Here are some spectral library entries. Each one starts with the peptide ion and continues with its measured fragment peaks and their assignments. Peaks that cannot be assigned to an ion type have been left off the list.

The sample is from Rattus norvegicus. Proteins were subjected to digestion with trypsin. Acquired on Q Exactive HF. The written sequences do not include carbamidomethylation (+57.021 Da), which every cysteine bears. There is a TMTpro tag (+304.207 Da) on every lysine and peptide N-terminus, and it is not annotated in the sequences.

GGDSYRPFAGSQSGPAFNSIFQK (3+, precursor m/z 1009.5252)
120.081 21 imm F
305.214 46 cleaved tag
451.320 128 y1
534.285 89 b3
562.352 27 y2-NH3
579.379 80 y2
726.447 201 y3
839.531 48 y4
923.452 39 b6-NH3
926.563 56 y5
940.480 46 b6
1040.606 59 y6
1187.672 38 y7
1527.751 46 b12
1586.787 27 a13
1614.782 46 b13
1643.810 19 a14
1671.804 96 b14
1768.854 23 b15
1811.898 58 a16
1839.894 121 b16
1958.967 45 a17
1986.961 85 b17
2073.011 20 a18
2101.003 145 b18
2160.041 61 a19
2170.023 65 b19-H2O
2188.038 136 b19
2273.123 53 a20
2283.110 43 b20-H2O
2301.122 87 b20
2448.193 61 b21
2493.285 97 y20
2576.251 60 b22
3026.557 999 p
Match confidence: very strong